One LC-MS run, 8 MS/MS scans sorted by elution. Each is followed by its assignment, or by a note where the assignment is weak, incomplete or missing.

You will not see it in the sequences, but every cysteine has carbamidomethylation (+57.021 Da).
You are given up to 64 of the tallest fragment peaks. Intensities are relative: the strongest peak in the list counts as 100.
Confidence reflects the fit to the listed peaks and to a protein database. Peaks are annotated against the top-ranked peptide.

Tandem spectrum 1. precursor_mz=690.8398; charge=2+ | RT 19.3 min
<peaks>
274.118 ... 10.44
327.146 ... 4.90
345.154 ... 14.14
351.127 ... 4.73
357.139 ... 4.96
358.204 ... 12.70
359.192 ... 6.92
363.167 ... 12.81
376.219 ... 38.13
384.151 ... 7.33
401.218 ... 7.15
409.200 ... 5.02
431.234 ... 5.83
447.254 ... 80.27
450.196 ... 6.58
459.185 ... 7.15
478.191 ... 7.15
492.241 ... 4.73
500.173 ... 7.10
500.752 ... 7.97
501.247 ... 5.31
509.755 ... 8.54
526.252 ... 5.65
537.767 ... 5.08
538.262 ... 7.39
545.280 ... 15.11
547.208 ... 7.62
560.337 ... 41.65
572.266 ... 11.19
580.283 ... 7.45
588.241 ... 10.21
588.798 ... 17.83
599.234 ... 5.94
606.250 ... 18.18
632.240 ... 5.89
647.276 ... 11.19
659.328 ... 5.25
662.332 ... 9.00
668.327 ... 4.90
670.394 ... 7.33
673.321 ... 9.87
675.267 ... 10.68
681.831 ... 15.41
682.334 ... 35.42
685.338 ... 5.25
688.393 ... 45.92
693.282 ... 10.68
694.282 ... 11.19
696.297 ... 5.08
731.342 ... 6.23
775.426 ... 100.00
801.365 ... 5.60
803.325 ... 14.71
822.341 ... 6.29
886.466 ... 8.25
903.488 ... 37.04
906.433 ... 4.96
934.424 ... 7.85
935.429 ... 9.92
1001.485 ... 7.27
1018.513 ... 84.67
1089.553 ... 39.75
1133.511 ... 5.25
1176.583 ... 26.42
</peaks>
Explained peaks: b3-H2O 274.118 | b4-H2O 345.154 | y3-H2O 358.204 | y3-NH3 359.192 | b4 363.167 | y3 376.219 | y4 447.254 | a5 450.196 | internal DQSQ 459.185 | b5 478.191 | y9-H2O(2+) 500.752 | y9-NH3(2+) 501.247 | y9(2+) 509.755 | y10(2+) 545.280 | y5 560.337 | y11-NH3(2+) 580.283 | b6-H2O 588.241 | y11(2+) 588.798 | b6 606.250 | y12(2+) 662.332 | y6-H2O 670.394 | b7-H2O 675.267 | parent-H2O(2+) 681.831 | parent-NH3(2+) 682.334 | y6 688.393 | b7 693.282 | y7 775.426 | b8-H2O 803.325 | y8-NH3 886.466 | y8 903.488 | a9 906.433 | b9 934.424 | y9-NH3 1001.485 | y9 1018.513 | y10 1089.553 | b11 1133.511 | y11 1176.583
Peptide candidates:
1. GFSADQSQIAQTK (0.75)

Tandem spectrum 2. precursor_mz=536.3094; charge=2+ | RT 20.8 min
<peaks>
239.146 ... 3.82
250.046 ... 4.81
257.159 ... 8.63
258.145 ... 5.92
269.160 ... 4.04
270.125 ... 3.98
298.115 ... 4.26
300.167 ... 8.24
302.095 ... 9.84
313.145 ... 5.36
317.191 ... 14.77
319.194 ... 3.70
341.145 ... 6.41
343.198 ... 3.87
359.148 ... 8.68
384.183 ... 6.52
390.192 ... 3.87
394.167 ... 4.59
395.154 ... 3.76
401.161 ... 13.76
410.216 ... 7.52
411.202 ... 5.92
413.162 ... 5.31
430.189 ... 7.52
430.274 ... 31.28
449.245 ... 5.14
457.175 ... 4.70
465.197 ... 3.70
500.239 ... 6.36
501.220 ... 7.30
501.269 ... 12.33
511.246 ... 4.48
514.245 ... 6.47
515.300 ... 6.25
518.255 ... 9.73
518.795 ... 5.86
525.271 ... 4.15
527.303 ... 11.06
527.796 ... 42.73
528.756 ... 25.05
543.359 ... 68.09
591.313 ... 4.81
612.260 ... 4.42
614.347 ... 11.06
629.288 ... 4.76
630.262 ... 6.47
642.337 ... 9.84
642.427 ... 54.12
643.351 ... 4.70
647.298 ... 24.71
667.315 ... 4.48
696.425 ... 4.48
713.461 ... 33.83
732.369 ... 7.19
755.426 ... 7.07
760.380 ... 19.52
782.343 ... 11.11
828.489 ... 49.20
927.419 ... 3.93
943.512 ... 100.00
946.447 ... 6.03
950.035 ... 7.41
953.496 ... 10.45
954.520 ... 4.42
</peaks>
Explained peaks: y3-NH3 300.167 | internal DDA 302.095 | y3 317.191 | b3-H2O 341.145 | internal DDAV 401.161 | b4-NH3 413.162 | b4 430.189 | y4 430.274 | b5-H2O 511.246 | parent-H2O(2+) 527.303 | parent-NH3(2+) 527.796 | y5 543.359 | a6 614.347 | b6 642.337 | y6 642.427 | y7 713.461 | b7 755.426 | y8 828.489 | y9 943.512
Peptide candidates:
1. KDDAVLIAAR (0.99)
Mods: none
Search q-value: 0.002
Protein's organism: Mycobacterium phage

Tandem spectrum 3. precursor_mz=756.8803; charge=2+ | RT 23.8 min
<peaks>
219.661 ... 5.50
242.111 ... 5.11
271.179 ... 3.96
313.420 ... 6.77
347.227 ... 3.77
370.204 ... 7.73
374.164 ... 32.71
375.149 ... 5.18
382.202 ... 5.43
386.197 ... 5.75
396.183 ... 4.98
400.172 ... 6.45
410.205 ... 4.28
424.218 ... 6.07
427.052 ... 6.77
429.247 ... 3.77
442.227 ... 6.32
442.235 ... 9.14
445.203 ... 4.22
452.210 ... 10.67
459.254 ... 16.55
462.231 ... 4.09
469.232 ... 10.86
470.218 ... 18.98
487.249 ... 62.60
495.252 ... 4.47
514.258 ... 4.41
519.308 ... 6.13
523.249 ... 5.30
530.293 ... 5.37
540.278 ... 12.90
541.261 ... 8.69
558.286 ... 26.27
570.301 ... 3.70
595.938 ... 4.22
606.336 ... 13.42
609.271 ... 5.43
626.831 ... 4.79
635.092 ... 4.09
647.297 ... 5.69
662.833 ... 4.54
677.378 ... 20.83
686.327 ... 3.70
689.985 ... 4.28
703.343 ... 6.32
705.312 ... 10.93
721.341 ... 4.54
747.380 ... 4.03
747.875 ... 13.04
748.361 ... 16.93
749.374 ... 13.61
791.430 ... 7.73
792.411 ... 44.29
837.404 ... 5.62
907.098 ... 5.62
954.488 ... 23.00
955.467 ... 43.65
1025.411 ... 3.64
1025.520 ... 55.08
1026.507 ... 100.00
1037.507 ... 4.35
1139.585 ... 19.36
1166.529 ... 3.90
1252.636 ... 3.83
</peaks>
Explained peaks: b3-H2O 242.111 | y3 347.227 | internal ANIA 370.204 | b4 374.164 | internal N[+0.9840]AST 375.149 | a5 459.254 | internal NIAY 462.231 | b5-H2O 469.232 | b5-NH3 470.218 | b5 487.249 | y5 519.308 | a6 530.293 | b6-H2O 540.278 | b6-NH3 541.261 | b6 558.286 | y11(2+) 570.301 | y6 606.336 | y13(2+) 662.833 | y7 677.378 | b7-H2O 703.343 | b7 721.341 | parent-H2O(2+) 747.875 | parent-NH3(2+) 748.361 | y8 792.411 | y9 955.467 | y10 1026.507 | y11 1139.585 | b12 1166.529
Peptide candidates:
1. TSANIAYN[+0.9840]ASTATVK (0.99)
Mods: deamidation on N8
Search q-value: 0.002
Protein's organism: Mycobacterium phage

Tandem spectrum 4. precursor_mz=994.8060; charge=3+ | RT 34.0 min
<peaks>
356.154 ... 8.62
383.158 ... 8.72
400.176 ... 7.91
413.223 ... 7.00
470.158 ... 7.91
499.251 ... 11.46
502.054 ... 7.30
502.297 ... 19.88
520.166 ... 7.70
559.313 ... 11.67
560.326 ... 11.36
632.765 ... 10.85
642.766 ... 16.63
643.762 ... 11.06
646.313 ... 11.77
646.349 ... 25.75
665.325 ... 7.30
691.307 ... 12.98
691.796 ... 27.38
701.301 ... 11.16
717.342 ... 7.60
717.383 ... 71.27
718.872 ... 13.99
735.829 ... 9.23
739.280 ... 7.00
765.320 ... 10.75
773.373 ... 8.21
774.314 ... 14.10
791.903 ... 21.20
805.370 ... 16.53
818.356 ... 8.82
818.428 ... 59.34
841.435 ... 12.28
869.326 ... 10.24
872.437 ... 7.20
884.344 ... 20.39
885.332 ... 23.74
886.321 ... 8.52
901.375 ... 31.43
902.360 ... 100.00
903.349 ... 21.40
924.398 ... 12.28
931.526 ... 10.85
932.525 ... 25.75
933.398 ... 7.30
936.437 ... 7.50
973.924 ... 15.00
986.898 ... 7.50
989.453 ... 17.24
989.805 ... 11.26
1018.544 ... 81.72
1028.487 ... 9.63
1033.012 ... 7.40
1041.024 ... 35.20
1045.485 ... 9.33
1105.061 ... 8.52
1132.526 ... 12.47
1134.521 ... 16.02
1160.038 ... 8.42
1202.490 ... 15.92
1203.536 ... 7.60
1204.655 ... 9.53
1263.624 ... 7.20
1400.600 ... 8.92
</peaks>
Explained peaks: b5-H2O 356.154 | internal PGGSTV 499.251 | y6 502.297 | y7 559.313 | y8 646.349 | y9 717.383 | b9 774.314 | y18(2+) 791.903 | y10 818.428 | y19(2+) 841.435 | b11-H2O 884.344 | b11-NH3 885.332 | b11 902.360 | y11 931.526 | y12 1018.544 | y24(2+) 1041.024 | y26(2+) 1105.061 | y14 1204.655 | b17 1400.600
Peptide candidates:
1. AAGSSN[+0.9840]GNNGAPGGSTVFSSGSVSLTASGGAAGVK (0.45)
2. AAGSSNGNN[+0.9840]GAPGGSTVFSSGSVSLTASGGAAGVK (0.35)
3. AAGSSNGN[+0.9840]NGAPGGSTVFSSGSVSLTASGGAAGVK (0.10)
Localization is not certain.
Protein's organism: Mycobacterium phage

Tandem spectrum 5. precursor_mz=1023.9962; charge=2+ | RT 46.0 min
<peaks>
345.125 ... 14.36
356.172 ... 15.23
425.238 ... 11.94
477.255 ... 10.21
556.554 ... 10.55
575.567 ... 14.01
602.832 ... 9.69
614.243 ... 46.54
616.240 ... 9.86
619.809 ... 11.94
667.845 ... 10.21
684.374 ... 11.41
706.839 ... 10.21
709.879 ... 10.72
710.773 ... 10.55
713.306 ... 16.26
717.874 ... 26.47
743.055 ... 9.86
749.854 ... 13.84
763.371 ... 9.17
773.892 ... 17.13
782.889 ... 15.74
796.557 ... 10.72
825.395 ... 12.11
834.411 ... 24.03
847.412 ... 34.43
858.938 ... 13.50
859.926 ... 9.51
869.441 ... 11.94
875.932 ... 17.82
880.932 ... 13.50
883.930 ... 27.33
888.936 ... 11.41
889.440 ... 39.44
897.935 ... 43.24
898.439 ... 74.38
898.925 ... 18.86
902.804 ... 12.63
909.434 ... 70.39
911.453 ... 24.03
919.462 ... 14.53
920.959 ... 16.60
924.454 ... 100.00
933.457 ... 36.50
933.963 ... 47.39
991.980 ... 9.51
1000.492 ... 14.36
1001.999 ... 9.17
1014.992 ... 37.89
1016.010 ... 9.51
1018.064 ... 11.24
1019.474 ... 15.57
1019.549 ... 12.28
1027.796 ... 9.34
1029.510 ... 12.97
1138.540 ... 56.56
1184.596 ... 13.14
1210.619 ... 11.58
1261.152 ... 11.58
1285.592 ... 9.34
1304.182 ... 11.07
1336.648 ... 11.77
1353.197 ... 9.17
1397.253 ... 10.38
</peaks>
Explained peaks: internal PVVE 425.238 | y5 614.243 | b12(2+) 667.845 | y6 713.306 | b15(2+) 847.412 | b16-H2O(2+) 888.936 | b16-NH3(2+) 889.440 | b16(2+) 897.935 | b16(2+) M+1 898.439 | b8 909.434 | b17-H2O(2+) 924.454 | b17(2+) 933.457 | b17(2+) M+1 933.963 | parent-H2O(2+) 1014.992 | y9-H2O 1019.474 | b10 1138.540 | y11 1285.592
Peptide candidates:
1. SPEHPTLFTQPVVEMTAY (0.35)

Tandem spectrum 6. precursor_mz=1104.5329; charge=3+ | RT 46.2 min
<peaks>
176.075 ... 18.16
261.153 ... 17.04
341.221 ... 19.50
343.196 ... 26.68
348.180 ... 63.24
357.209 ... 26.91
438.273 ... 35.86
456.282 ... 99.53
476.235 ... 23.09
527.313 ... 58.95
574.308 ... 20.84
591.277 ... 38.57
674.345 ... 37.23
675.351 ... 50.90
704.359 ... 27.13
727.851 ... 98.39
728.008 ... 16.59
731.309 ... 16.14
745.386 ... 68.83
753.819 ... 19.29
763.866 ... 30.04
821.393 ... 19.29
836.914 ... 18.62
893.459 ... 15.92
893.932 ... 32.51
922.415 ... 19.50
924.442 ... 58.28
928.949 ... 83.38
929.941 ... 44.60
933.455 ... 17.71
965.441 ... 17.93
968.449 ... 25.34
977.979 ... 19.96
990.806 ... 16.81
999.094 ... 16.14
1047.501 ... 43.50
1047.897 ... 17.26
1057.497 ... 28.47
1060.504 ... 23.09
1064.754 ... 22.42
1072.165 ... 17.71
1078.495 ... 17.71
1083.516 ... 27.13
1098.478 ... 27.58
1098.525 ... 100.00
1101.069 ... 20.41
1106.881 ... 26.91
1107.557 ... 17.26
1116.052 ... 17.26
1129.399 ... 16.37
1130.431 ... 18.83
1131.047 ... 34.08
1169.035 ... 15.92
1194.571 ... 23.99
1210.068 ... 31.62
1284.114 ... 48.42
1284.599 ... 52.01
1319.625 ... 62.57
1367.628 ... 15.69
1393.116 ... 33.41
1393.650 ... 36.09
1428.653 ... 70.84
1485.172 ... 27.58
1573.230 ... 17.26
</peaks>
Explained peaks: y2 261.153 | b4 343.196 | b5-H2O 438.273 | b5 456.282 | b6 527.313 | y5 591.277 | b7 674.345 | y6 704.359 | y13(2+) 727.851 | b8 745.386 | b18(2+) 893.932 | y8 924.442 | y18(2+) 968.449 | b20(2+) 977.979 | y20(2+) 1060.504 | parent-H2O(3+) 1098.525 | b24(2+) 1194.571 | y24(2+) 1284.114 | y25(2+) 1319.625 | y26(2+) 1393.116 | y27(2+) 1428.653 | y28(2+) 1485.172
Peptide candidates:
1. VATAIAM[+15.9949]AFDNAALHGTN[+0.9840]APSAFQGYLDQSNK (0.75)
2. VATAIAM[+15.9949]AFDNAALHGTNAPSAFQ[+0.9840]GYLDQSNK (0.05)
Localization is not certain.

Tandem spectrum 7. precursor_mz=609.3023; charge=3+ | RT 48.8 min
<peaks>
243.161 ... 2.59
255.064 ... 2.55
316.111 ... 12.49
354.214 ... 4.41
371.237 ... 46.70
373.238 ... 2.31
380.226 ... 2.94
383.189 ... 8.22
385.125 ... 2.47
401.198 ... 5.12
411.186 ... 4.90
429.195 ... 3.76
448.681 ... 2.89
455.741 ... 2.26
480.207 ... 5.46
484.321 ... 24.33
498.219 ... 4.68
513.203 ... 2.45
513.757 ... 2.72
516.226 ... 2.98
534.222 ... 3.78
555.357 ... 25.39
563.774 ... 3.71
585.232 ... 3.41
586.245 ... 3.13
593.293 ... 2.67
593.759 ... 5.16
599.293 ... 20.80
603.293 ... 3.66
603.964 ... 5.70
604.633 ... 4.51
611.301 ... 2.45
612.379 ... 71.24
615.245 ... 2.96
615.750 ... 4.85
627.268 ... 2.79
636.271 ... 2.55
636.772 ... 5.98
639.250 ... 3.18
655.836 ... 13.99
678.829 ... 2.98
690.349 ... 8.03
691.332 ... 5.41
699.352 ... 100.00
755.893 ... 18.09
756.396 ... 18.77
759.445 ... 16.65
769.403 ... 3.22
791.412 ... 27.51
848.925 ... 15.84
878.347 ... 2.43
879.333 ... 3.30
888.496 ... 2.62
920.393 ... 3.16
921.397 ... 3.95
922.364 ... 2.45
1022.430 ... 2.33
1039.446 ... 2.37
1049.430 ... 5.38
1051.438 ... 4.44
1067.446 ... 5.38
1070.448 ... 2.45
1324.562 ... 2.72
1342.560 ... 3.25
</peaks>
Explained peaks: b3 316.111 | y3-NH3 354.214 | y3 371.237 | y7(2+) 380.226 | a4 401.198 | b4-H2O 411.186 | b4 429.195 | y4 484.321 | b5-H2O 498.219 | b5 516.226 | y5 555.357 | y10(2+) 563.774 | y11(2+) 599.293 | parent-H2O(3+) 603.293 | b6-H2O 611.301 | y6 612.379 | y12(2+) 655.836 | y13-H2O(2+) 690.349 | y13(2+) 699.352 | y14(2+) 755.893 | y14(2+) M+1 756.396 | y7 759.445 | y15(2+) 791.412 | y16(2+) 848.925 | y8 888.496 | b9-H2O 920.393 | a10 1039.446 | b10-H2O 1049.430 | b10 1067.446 | b13-H2O 1324.562 | b13 1342.560
Peptide candidates:
1. EDAISLATDEFGALPVR, carrying a sodium ion in place of a proton (+21.982 Da) at an undetermined site (0.90)
Protein's organism: Mycobacterium phage

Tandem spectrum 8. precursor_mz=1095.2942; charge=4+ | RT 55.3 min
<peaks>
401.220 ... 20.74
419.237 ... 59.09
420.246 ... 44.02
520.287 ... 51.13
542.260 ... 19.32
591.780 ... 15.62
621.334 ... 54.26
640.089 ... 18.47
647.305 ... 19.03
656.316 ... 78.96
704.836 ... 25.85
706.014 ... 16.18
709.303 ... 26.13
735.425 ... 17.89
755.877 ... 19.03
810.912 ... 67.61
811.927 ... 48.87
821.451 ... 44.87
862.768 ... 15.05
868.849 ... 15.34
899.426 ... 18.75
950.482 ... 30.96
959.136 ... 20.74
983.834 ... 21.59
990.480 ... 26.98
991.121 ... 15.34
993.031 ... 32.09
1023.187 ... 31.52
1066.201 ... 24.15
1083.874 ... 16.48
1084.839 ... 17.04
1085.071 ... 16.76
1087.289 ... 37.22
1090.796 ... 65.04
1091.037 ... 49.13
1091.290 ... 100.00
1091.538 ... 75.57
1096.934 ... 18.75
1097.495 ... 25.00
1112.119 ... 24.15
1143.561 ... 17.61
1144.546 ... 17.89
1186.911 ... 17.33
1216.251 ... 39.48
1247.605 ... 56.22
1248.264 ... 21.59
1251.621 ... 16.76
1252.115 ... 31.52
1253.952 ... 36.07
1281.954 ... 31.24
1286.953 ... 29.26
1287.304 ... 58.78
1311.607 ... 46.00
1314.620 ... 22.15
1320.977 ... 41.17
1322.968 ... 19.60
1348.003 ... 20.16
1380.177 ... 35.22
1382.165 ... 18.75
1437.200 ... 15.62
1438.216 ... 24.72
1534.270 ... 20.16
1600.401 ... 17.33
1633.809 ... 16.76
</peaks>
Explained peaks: y3 419.237 | y4 520.287 | b9(2+) 542.260 | y5 621.334 | b11-H2O(2+) 647.305 | b11(2+) 656.316 | b12(2+) 704.836 | b14(2+) 810.912 | y7 821.451 | y8 950.482 | y28(3+) 1023.187 | y29(3+) 1066.201 | parent-H2O(4+) 1090.796 | parent-NH3(4+) 1091.037 | parent-NH3(4+) M+1 1091.290 | parent-NH3(4+) M+2 1091.538 | y20(2+) 1143.561 | b35(3+) 1286.953 | b11 1311.607 | y28(2+) 1534.270
Peptide candidates:
1. WTHTLLDDTVEPVLNGSVDAN[+0.9840]GRPLFVESTYESLTTPFR (0.45)
2. WTHTLLDDTVEPVLN[+0.9840]GSVDANGRPLFVESTYESLTTPFR (0.20)
3. WTHTLLDDTVEPVLNGSVDANGRPLFVESTYESLTTPFR isolated at M+1 (0.05)

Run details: Sample organism: Mycobacterium phage Bxb1. Recorded for this sample: material: purified phage particles; extract: SDS lysate, S-trap tryptic digest. Proteins were subjected to digestion with trypsin. Data acquired on timsTOF Pro 2.